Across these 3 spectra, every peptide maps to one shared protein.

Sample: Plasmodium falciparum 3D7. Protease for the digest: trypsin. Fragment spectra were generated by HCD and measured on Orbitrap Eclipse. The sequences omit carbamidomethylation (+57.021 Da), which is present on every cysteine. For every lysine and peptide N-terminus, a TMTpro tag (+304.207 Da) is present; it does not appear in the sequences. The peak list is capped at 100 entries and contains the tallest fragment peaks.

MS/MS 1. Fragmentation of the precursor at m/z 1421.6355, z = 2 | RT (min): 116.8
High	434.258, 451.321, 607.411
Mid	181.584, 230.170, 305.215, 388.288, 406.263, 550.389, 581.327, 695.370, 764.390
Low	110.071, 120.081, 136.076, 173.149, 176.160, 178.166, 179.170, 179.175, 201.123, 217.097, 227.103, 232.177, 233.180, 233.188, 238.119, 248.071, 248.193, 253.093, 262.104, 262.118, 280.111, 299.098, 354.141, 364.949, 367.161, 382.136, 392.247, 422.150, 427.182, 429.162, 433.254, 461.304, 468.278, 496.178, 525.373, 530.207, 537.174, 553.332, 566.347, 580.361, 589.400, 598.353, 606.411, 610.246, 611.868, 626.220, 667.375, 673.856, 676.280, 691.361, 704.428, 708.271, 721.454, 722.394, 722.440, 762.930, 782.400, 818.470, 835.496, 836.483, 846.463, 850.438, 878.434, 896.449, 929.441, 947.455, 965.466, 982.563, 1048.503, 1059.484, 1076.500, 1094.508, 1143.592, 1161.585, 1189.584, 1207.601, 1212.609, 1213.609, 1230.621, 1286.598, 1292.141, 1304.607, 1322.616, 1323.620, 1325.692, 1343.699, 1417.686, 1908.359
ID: EFNSNS[Phospho]EIDIS[Phospho]CFNNGVK [high, 98%]
Assigned peaks:
451.321 y1
434.258 b1
607.411 y3
305.215 whole tag
695.370 b3
406.263 a1
581.327 b2
764.390 b4-H2O
550.389 y2
721.454 y4
878.434 b5-H2O
553.332 a2
1323.620 b9-H3PO4 13C
835.496 y5
965.466 b6-H3PO4
1322.616 b9-H3PO4
704.428 y4-NH3
667.375 a3
120.081 imm F
1094.508 b7-H3PO4
982.563 y6
1207.601 b8-H3PO4
818.470 y5-NH3
782.400 b4
589.400 y3-H2O
422.150 int. CFN
262.118 int. FN
896.449 b5

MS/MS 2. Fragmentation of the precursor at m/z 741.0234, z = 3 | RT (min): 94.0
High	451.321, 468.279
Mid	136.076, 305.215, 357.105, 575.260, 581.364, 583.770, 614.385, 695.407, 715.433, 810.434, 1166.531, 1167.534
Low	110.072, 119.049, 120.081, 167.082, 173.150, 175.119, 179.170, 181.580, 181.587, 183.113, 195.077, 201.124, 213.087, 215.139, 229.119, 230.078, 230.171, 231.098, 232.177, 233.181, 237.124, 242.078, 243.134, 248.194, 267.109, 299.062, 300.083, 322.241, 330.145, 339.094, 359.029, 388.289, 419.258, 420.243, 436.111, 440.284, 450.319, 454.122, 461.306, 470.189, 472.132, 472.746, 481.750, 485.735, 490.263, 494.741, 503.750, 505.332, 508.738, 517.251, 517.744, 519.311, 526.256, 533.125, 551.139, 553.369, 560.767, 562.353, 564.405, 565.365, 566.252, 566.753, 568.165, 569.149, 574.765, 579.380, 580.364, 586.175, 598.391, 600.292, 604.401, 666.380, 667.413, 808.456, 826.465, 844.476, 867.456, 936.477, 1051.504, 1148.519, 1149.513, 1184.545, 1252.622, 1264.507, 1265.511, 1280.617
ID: YINDGS[Phospho]DDLETYK [high, 99%]
Assigned peaks:
451.321 y1
468.279 b1
614.385 y2
581.364 b2
715.433 y3
810.434 b4
695.407 b3
1167.534 b8-H3PO4 13C
136.076 imm Y
1166.531 b8-H3PO4
305.215 whole tag
844.476 y4
440.284 a1
826.465 y4-H2O
1265.511 b8 13C
1264.507 b8
553.369 a2
201.124 int. DL-CO
243.134 int. LE
213.087 int. ET-H2O
1051.504 b7-H3PO4
867.456 b5
230.078 int. ND
215.139 int. LE-CO
936.477 b6-H3PO4
667.413 a3
229.119 int. DL
231.098 int. ET

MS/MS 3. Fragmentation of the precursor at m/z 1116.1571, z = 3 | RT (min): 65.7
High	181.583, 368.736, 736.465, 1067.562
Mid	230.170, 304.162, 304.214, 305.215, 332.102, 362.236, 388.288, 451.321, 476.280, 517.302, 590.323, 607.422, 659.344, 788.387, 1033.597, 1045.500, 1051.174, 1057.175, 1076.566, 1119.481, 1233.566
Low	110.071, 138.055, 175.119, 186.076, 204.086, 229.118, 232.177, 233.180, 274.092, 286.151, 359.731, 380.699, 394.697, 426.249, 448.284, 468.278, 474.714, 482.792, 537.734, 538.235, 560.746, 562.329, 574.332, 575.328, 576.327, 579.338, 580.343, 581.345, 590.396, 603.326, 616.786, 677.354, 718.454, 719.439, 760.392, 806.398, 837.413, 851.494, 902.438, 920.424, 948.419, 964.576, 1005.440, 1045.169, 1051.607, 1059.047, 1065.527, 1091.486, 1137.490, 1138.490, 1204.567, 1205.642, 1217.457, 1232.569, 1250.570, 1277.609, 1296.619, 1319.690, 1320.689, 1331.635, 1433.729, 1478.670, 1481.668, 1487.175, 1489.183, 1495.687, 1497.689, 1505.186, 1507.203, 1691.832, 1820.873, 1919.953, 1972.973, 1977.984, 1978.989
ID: GNNS[Phospho]ECGNIVEEQNNGDS[Phospho]LDERK [high, 99%]
Assigned peaks:
736.465 y3
368.736 y3++
451.321 y1
305.215 whole tag
590.323 b3
788.387 b5-H3PO4
1119.481 b8-H3PO4
659.344 b4-H3PO4
476.280 b2
304.214 y2++
517.302 y6-H3PO4++
607.422 y2
332.102 int. CGN
362.236 b1
1233.566 b9-H3PO4 13C
1033.597 y6-H3PO4
1232.569 b9-H3PO4
718.454 y3-H2O
426.249 y4++
1205.642 y8-H3PO4
1331.635 b10-H3PO4
1433.729 y10-H3PO4
1217.457 b8
1320.689 y9-H3PO4 13C
482.792 y5++
603.326 y8-H3PO4++
719.439 y3-NH3
964.576 y5
562.329 a3
1005.440 b7-H3PO4
448.284 a2
590.396 y2-NH3
948.419 b6-H3PO4
1319.690 y9-H3PO4
359.731 y3-H2O++
851.494 y4

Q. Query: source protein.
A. Uncharacterized protein (PF3D7_0822900, Q8IB63).

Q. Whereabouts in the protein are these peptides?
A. GNNSECGNIVEEQNNGDSLDERK (404-426), YINDGSDDLETYK (546-558), EFNSNSEIDISCFNNGVK (1035-1052).

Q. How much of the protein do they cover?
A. 54 of 1176 residues covered (5%).